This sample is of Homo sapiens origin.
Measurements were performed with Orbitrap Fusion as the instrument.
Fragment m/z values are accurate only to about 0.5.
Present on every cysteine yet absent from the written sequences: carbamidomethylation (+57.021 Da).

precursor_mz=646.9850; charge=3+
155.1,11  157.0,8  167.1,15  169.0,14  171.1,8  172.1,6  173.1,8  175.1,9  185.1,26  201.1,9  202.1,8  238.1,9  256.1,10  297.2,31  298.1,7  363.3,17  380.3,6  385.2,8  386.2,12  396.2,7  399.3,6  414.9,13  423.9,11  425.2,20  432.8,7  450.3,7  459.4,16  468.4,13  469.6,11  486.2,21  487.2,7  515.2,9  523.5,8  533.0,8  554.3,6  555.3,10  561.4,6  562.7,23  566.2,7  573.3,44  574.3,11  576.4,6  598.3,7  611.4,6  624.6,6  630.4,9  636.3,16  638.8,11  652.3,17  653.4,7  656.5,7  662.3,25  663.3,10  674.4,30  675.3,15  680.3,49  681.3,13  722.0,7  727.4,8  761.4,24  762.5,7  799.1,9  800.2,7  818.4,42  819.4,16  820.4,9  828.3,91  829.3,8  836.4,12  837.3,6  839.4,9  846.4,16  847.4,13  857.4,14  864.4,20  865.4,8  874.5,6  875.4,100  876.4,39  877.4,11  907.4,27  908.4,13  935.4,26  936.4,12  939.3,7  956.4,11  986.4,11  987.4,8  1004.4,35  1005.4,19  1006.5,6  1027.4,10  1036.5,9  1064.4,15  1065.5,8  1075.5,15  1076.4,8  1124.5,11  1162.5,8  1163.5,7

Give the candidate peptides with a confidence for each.
GNSR[Label:13C(6)15N(4)]PGTPSAEGGSTSSTLR[Label:13C(6)15N(4)] - 0.99

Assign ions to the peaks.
{"155.1": "b2-NH3", "167.1": "y1-H2O", "185.1": "y1", "399.3": "y3", "425.2": "b4", "432.8": "b9++", "459.4": "b10-H2O++", "468.4": "b10++", "486.2": "y4", "487.2": "y4 13C", "555.3": "y5-H2O", "573.3": "y5", "574.3": "y5 13C", "630.4": "y13++", "652.3": "a7", "662.3": "b7-H2O", "674.4": "y6", "675.3": "y6 13C", "680.3": "b7", "681.3": "b7 13C", "727.4": "b16++", "761.4": "y7", "762.5": "y7 13C", "818.4": "y8", "819.4": "y8 13C", "836.4": "a9", "846.4": "b9-H2O", "857.4": "y9-H2O", "864.4": "b9", "865.4": "b9 13C", "875.4": "y9", "876.4": "y9 13C", "935.4": "b10", "936.4": "b10 13C", "1004.4": "y10", "1005.4": "y10 13C", "1064.4": "b11", "1065.5": "b11 13C", "1075.5": "y11", "1076.4": "y11 13C", "1162.5": "y12", "1163.5": "y12 13C"}

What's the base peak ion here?
The ion y9 accounts for m/z 875.4: the last 9 residues (GGSTSSTLR), charge 1+.

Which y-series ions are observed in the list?
y1, y3, y4, y5, y6, y7, y8, y9, y10, y11, y12 and y13.

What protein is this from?
General transcription factor IIF subunit 1 (GTF2F1, P35269), residues 383 to 402.